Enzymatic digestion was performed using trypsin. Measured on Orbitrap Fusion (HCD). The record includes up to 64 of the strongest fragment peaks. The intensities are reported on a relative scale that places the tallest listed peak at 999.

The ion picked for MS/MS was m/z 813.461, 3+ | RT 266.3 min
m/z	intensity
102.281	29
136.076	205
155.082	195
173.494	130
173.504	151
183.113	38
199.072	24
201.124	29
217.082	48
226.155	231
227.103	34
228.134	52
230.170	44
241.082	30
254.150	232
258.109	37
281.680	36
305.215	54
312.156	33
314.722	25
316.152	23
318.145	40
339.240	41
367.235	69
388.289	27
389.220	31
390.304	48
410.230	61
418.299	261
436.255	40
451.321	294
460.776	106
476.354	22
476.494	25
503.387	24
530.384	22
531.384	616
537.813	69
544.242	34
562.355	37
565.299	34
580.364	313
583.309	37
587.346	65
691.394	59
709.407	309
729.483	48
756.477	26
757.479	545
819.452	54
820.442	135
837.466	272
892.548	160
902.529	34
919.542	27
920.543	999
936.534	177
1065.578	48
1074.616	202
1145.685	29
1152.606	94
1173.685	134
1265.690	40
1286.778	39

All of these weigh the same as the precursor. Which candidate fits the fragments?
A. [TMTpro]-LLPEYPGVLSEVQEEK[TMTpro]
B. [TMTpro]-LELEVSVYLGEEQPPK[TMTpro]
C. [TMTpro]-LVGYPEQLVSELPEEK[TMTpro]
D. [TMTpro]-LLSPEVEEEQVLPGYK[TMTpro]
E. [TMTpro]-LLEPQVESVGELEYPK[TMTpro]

The peptide is [TMTpro]-LLPEYPGVLSEVQEEK[TMTpro] (A). Matching b and y ions: 15 for A, 4 for B, 5 for C, 3 for D and 4 for E.

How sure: 0.99
Explained peaks: {"920.543": "b5", "531.384": "b2", "757.479": "b4", "580.364": "y2", "709.407": "y3", "451.321": "y1", "837.466": "y4", "418.299": "b1", "254.150": "internal-PGV", "136.076": "imm(Y)", "1074.616": "b7", "155.082": "internal-PG", "936.534": "y5", "892.548": "a5", "820.442": "y4-NH3", "1173.685": "b8", "1152.606": "y7", "367.235": "internal-PGVL", "410.230": "y4-H2O(2+)", "691.394": "y3-H2O", "305.215": "cleaved tag", "819.452": "y4-H2O", "228.134": "internal-VQ", "217.082": "internal-SE", "1065.578": "y6", "390.304": "a1", "729.483": "a4", "318.145": "internal-YPG", "1265.690": "y8", "1286.778": "b9", "183.113": "internal-LS-H2O", "258.109": "internal-QE", "562.355": "y2-H2O", "583.309": "internal-PGVLSE", "281.680": "y2-H2O(2+)", "227.103": "internal-PE", "544.242": "internal-PEYPG", "902.529": "b5-H2O", "1145.685": "a8", "201.124": "internal-LS", "503.387": "a2", "199.072": "internal-SE-H2O", "316.152": "internal-SEV"}